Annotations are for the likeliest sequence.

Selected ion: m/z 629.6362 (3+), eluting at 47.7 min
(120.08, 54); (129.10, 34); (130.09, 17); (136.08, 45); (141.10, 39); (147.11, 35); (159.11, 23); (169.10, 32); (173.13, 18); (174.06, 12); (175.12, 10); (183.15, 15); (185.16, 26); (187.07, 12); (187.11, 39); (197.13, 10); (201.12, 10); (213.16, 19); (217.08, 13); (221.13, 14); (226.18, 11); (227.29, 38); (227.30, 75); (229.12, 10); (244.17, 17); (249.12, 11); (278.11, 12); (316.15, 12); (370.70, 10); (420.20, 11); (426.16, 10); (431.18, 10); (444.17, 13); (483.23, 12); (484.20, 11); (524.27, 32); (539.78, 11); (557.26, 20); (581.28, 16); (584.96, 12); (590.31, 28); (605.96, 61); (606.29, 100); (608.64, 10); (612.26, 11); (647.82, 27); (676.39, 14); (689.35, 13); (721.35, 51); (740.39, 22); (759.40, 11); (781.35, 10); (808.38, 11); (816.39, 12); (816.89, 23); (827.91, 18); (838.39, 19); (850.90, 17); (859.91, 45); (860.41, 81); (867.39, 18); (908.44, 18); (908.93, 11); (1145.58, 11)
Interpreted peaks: 147.11 y1; 908.44 y7; 539.78 y9²⁺; 590.31 y10²⁺; 647.82 y11²⁺; 721.35 y12²⁺; 816.39 y13²⁺; 859.91 y14²⁺; 605.96 y15³⁺; 169.10 b2; 129.10 y1-H2O; 130.09 y1-NH3; 689.35 y12-CH4SO²⁺; 827.91 y14-CH4SO²⁺; 850.90 y14-H2O²⁺; 141.10 a2; 120.08 immonium F; 606.29 y15³⁺+i; 816.89 y13²⁺+i; 860.41 y14²⁺+i
Potential peptides: {"APSW(kyn)FDTGLSEM(ox)RLEK": "good"}
Modified residues: oxidation to kynurenine on W4 and oxidation on M12
Order not fixed by the main ion series: G8-L9, S10-E15

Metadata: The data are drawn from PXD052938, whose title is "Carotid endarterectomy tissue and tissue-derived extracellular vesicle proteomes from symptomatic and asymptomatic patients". Sampled organism(s): Homo sapiens. The digesting enzyme was trypsin. Which instrument and fragmentation? Orbitrap Exploris 480 and HCD.